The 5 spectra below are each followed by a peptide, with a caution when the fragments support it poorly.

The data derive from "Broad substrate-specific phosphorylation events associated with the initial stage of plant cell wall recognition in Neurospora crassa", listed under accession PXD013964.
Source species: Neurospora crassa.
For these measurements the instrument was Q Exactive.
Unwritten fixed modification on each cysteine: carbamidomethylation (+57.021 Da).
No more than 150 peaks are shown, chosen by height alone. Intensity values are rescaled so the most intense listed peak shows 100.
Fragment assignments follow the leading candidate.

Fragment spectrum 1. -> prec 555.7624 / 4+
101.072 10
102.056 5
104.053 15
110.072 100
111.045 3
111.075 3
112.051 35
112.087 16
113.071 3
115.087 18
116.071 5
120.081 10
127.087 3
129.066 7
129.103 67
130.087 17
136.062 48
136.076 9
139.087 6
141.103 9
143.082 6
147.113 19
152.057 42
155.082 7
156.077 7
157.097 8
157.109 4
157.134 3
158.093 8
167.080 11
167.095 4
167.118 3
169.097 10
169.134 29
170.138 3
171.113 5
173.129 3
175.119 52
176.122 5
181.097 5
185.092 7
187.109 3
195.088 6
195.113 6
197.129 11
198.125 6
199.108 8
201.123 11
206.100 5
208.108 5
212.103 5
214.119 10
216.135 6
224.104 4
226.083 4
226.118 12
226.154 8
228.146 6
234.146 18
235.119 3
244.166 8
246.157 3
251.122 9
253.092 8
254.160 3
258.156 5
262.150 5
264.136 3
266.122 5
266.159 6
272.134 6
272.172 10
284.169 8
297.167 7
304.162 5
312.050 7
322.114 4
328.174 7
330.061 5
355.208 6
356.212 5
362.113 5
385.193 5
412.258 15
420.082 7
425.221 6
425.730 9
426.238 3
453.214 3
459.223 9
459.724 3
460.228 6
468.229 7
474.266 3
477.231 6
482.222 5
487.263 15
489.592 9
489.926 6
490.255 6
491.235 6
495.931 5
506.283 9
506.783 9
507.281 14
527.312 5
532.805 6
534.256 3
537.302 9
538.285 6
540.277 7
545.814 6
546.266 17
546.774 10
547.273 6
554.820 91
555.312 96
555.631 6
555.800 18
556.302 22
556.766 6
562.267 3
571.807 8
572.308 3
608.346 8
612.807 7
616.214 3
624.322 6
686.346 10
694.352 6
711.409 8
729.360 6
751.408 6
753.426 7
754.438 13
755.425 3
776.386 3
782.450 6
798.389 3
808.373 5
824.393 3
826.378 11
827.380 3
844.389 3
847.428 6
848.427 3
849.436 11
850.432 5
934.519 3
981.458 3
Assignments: nothing assigned
Possible sequences: no reliable match

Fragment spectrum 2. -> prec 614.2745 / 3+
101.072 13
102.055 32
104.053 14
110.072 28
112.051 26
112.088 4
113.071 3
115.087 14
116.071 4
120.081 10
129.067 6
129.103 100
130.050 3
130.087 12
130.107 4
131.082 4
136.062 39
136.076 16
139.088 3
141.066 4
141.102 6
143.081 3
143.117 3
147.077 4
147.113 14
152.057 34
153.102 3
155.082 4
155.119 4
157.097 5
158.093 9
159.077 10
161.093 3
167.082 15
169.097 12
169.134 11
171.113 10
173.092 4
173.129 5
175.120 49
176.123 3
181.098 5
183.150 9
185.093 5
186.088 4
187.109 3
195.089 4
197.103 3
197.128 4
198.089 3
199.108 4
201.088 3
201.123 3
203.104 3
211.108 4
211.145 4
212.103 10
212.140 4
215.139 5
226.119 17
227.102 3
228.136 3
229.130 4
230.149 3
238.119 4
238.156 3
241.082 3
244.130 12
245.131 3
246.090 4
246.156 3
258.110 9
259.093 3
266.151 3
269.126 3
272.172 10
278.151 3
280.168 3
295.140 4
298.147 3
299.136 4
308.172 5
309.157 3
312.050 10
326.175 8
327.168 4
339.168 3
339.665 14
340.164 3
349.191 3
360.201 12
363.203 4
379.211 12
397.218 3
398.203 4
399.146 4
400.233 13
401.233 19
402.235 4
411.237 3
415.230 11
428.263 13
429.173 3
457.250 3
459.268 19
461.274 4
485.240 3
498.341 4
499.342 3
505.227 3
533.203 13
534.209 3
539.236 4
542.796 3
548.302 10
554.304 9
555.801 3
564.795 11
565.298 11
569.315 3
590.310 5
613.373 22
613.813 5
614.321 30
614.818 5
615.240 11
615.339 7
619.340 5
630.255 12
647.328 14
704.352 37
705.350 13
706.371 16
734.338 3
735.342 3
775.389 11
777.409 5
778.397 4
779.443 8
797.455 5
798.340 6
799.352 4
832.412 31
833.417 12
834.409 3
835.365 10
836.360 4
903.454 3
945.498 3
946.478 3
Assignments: 175.120 = y1 +R; 246.156 = y2 +A; 360.201 = y3 +N; 459.268 = y4 +V; 590.310 = y5 +M; 647.328 = y6 +G; 704.352 = y7 +G; 775.389 = y8 +A; 832.412 = y9 +G; 945.498 = y10 +L; 158.093 = y1-NH3; 229.130 = y2-NH3; 533.203 = b5-H3PO4; 630.255 = b6-H3PO4; 798.340 = b8-H3PO4; 186.088 = int(GAG); 246.090 = int(GGM); 266.151 = int(PPA); 104.053 = imm M; 112.088 = imm R-NH3; 176.123 = y1 iso1; 534.209 = b5-H3PO4 iso1; 705.350 = y7 iso1; 799.352 = b8-H3PO4 iso1; 833.417 = y9 iso1; 834.409 = y9 iso2
Possible sequences:
#1 SM[+15.9949]TNT[+79.9663]PPALGAGGMVNAR (0.65)
#2 S[+79.9663]M[+15.9949]TNTPPALGAGGMVNAR (0.30)
Localization is not certain.

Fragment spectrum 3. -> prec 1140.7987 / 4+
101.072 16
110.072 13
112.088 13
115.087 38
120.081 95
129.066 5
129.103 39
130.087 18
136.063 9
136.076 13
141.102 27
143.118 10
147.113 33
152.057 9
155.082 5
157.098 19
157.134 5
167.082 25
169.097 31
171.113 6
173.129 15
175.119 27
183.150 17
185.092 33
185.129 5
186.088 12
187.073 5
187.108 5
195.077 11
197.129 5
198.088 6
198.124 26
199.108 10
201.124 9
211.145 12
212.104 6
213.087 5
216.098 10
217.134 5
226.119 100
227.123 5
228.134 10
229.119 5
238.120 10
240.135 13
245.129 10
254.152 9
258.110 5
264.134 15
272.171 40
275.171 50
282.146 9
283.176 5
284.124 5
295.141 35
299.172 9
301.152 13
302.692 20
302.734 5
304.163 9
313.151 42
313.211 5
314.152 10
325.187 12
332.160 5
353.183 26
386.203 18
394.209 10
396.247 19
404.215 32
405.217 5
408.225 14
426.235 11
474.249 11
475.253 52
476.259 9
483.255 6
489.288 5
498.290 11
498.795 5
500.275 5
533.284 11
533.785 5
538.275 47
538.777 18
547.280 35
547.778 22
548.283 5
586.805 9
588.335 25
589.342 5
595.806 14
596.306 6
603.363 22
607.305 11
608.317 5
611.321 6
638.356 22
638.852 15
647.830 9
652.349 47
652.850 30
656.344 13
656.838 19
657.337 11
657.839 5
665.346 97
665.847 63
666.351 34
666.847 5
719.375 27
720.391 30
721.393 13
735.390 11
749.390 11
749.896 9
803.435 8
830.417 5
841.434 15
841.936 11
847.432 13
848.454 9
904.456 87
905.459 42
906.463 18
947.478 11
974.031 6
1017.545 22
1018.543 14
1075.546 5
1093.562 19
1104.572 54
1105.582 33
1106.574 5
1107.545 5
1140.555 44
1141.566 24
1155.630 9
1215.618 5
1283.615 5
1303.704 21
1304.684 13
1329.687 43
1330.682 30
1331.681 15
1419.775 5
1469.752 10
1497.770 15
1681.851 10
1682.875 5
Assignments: nothing assigned
Possible sequences: no confident match

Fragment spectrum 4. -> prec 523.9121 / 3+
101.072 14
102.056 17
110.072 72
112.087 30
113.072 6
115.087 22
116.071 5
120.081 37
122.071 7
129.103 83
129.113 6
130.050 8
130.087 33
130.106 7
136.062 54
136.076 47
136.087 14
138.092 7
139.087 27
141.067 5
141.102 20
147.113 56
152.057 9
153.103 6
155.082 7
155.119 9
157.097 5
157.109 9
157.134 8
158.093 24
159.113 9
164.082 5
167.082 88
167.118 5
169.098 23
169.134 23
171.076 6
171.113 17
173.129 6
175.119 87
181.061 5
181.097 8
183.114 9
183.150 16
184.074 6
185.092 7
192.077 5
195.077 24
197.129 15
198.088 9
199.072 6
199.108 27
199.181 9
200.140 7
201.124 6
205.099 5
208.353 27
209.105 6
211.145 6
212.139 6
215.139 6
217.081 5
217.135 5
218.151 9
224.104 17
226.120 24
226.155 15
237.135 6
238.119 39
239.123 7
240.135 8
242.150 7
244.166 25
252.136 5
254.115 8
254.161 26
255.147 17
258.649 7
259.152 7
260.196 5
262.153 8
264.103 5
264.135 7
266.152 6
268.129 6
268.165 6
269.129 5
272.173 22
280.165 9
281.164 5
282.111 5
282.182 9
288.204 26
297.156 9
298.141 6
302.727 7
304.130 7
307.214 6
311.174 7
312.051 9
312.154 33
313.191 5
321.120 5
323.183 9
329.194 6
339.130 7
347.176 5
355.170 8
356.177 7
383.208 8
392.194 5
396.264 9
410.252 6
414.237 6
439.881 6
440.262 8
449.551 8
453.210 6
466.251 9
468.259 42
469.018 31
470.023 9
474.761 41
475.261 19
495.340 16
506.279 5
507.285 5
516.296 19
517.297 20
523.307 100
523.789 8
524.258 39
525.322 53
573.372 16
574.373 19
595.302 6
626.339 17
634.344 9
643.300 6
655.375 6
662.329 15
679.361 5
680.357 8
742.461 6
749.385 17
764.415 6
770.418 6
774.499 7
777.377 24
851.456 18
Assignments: nothing assigned
Possible sequences: unassigned

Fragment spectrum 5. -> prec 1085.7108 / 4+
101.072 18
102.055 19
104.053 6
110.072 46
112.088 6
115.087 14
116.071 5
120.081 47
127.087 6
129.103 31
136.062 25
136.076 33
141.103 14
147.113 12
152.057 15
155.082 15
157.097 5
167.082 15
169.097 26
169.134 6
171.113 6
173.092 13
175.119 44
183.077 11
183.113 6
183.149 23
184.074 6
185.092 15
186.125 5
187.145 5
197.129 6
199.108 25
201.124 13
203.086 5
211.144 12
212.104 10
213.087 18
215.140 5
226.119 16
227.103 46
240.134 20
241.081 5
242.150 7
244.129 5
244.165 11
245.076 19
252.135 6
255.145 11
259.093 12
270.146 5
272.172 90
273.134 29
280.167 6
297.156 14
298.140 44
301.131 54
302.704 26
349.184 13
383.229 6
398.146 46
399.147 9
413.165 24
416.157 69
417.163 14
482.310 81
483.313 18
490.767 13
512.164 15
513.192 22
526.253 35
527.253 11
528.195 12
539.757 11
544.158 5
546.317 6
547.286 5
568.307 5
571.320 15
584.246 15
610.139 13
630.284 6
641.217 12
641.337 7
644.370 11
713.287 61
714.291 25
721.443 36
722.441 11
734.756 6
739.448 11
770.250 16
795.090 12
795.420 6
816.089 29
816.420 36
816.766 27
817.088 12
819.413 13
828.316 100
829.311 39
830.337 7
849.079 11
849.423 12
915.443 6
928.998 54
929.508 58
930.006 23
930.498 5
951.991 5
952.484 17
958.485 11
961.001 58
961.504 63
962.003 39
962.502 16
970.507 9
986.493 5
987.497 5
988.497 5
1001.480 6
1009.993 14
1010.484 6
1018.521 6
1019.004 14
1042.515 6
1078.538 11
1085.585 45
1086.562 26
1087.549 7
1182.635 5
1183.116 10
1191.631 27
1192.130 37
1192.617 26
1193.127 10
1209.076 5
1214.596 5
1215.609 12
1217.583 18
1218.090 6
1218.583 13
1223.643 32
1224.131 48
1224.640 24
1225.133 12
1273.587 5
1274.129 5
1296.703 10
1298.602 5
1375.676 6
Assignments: nothing assigned
Possible sequences: no confident match